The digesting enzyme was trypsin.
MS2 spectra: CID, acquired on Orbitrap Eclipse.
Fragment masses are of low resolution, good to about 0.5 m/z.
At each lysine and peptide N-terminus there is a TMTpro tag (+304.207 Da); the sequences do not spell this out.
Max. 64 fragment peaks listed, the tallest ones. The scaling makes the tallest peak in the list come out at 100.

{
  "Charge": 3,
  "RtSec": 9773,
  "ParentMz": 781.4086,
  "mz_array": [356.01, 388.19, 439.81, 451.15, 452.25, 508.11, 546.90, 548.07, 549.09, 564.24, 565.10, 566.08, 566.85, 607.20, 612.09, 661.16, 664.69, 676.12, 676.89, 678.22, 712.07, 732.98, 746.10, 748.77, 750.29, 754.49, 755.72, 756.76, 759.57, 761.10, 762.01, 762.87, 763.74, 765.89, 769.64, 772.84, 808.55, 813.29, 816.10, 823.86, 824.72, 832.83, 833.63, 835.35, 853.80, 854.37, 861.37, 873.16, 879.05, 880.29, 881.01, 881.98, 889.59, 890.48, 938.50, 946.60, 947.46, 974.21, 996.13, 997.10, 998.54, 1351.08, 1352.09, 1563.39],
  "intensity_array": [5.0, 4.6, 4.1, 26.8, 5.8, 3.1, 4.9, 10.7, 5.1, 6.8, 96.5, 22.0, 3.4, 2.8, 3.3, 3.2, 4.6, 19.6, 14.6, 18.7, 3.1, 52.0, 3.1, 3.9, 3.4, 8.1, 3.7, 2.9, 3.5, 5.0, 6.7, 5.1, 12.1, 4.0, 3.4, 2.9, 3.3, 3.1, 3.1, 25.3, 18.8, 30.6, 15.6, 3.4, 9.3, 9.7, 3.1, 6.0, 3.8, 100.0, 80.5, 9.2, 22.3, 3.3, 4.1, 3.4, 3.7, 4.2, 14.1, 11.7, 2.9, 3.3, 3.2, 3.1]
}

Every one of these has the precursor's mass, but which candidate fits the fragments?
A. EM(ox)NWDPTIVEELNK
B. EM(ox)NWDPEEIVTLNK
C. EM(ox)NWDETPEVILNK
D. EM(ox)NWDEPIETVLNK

The peptide is EM(ox)NWDPEEIVTLNK (B). Matched b and y fragment ions: 6 for A, 10 for B, 7 for C and 8 for D.

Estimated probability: 99%
Assigned peaks:
mz,ion
439.81,y5^2
451.15,y1
452.25,y1 isotope
548.07,y2-17
549.09,y2-17 isotope
565.10,y2
566.08,y2 isotope
661.16,y3-17
676.12,b8^2
678.22,y3
732.98,b9^2
823.86,b11-18^2
832.83,b11^2
861.37,y5-17
880.29,b12-18^2
881.01,b4 or y12^2
889.59,b12^2
996.13,b5
1563.39,b10